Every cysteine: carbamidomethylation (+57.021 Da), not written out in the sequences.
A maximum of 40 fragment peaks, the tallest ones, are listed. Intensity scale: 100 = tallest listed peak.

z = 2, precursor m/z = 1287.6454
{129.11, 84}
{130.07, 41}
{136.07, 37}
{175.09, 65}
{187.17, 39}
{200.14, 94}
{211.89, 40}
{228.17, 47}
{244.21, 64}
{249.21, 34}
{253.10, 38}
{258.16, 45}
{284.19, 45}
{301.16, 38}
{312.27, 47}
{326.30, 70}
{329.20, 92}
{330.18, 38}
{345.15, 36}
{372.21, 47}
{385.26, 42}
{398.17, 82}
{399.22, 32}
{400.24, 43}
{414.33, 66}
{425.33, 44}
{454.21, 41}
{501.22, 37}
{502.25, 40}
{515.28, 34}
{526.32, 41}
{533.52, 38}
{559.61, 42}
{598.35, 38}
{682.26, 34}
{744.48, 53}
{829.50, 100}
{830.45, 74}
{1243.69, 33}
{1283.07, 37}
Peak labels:
  244.21 y2
  345.15 y3
  829.50 y7
  200.14 b2
  329.20 b3
  129.11 y1-H2O
  425.33 b4-NH3
  526.32 b5-NH3
  744.48 b7-NH3
  301.16 a3
Candidate: AQEITFASELTAAGLAGNPNWSTPK
Confidence: 60%
Other possibilities: other 40%

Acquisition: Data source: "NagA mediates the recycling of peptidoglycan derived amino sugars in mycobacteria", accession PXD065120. Sampled organism(s): Mycolicibacterium smegmatis. Enzyme used for proteolysis: trypsin. Acquisition was done on Orbitrap Fusion. The fragment scans are low resolution (about ±0.5 m/z).